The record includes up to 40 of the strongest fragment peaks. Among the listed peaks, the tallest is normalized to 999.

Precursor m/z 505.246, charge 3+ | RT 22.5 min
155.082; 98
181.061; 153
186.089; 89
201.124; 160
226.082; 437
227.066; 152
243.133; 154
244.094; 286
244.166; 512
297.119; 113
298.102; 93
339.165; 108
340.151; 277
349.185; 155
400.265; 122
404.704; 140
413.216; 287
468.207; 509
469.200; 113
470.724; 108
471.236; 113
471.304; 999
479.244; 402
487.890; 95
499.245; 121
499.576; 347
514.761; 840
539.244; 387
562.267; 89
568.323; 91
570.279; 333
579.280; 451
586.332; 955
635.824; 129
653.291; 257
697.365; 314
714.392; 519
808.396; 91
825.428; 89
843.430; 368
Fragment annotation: 244.166 (y2), 400.265 (y3), 471.304 (y4), 586.332 (y5), 714.392 (y6), 843.430 (y7), 479.244 (y8++), 514.761 (y9++), 579.280 (y10++), 635.824 (y11++), 244.094 (b2), 568.323 (y5-H2O), 697.365 (y6-NH3), 349.185 (y6-NH3++), 825.428 (y7-H2O), 413.216 (y7-H2O++), 470.724 (y8-NH3++), 570.279 (y10-H2O++), 226.082 (b2-H2O), 227.066 (b2-NH3), 339.165 (b3-H2O), 340.151 (b3-NH3), 468.207 (b4-H2O), 469.200 (b4-NH3), 539.244 (b5-H2O), 653.291 (b6-H2O), 499.245 (prec-H2O+++), 499.576 (prec-NH3+++), 186.089 (int. AN), 243.133 (int. LE)
Assignment: QDLEANEQDARPK (confidence 99%)
Modified residues: none
Calculated mass: 1512.7168 Da
Matched intensity: 90%

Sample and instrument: The sample material stems from Homo sapiens. Precursors were fragmented using HCD.